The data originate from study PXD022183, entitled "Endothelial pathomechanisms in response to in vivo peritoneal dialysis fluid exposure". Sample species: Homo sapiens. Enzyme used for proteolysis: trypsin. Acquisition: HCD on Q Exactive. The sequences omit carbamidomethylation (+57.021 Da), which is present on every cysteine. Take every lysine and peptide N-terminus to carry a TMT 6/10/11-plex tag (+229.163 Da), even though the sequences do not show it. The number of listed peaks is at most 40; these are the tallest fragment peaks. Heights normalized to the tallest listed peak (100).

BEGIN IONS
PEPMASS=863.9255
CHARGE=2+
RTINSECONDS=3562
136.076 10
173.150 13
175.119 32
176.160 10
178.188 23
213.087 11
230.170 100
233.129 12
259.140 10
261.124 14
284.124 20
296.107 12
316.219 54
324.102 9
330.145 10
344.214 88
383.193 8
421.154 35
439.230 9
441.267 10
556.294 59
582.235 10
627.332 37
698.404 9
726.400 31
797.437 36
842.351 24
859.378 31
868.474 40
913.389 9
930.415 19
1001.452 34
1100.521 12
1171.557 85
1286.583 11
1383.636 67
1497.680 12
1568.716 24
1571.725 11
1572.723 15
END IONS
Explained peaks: Imm-Y at 136.076, y1 at 175.119, internal PD at 213.087, whole tag at 230.170, internal PY-CO at 233.129, y2-NH3 at 259.140, internal PY at 261.124, internal PDA at 284.124, internal YC-CO at 296.107, a1 at 316.219, internal YC at 324.102, b1 at 344.214, internal PDAV at 383.193, internal PYC at 421.154, y3 at 439.230, b2 at 441.267, b3 at 556.294, y4-NH3 at 582.235, b4 at 627.332, a5 at 698.404, b5 at 726.400, b6 at 797.437, y6-NH3 at 842.351, y6 at 859.378, b7 at 868.474, y7-NH3 at 913.389, y7 at 930.415, y8 at 1001.452, y9 at 1100.521, y10 at 1171.557, y11 at 1286.583, y12 at 1383.636
Ranked matches:
1. NPDAVAAPYCYTR: 99%
Modified residues: only the fixed ones; Elemental formula: C73[13C]4H116N19[15N]O23S; Intensity explained: 89%; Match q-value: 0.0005; Protein match: Apolipoprotein(a) (LPA, P08519); Species: Homo sapiens; Residues whose order the peaks leave open: P8-C10, Y11-T12